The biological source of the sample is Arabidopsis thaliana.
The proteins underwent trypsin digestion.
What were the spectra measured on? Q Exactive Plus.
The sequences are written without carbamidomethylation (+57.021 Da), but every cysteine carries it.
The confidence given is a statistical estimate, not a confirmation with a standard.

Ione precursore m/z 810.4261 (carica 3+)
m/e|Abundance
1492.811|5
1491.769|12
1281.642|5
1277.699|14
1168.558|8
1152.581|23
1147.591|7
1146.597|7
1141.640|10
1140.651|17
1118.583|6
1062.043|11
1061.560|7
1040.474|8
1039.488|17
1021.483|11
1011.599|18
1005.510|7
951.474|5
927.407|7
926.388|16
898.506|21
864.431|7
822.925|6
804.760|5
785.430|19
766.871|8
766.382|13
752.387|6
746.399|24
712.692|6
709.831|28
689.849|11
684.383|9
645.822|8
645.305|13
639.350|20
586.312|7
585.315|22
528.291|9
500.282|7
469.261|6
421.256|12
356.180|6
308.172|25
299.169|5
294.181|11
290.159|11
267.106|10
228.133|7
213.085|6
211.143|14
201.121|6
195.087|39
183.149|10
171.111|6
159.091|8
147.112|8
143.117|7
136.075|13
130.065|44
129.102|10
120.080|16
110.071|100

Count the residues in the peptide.
Number of residues: 21.

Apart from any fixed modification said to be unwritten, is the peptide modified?
Negative.

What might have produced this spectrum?
HGIICTEDLIHEILTVGPHFK
Estimated confidence: secure, 99%

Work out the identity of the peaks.
y1+ (147.112) | y2+ (294.181) | y4+ (528.291) | y5+ (585.315) | y6+ (684.383) | y7+ (785.430) | y8+ (898.506) | y9+ (1011.599) | y10+ (1140.651) | y11+ (1277.699) | y11++ (639.350) | y18++ (1061.560) | y20++ (1146.597) | b2+ (195.087) | b3+ (308.172) | b4+ (421.256) | b8+ (926.388) | b9+ (1039.488) | b10+ (1152.581) | b12++ (709.831) | b13++ (766.382) | b14++ (822.925) | y1-H2O+ (129.102) | b3-H2O+ (290.159) | b9-H2O+ (1021.483) | b15-H2O++ (864.431) | prec-NH3+++ (804.760) | int GI-CO (143.117) | int GI (171.111) | int TV (201.121) | imm. H (110.071) | imm. F (120.080)

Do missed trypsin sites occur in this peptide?
None were missed.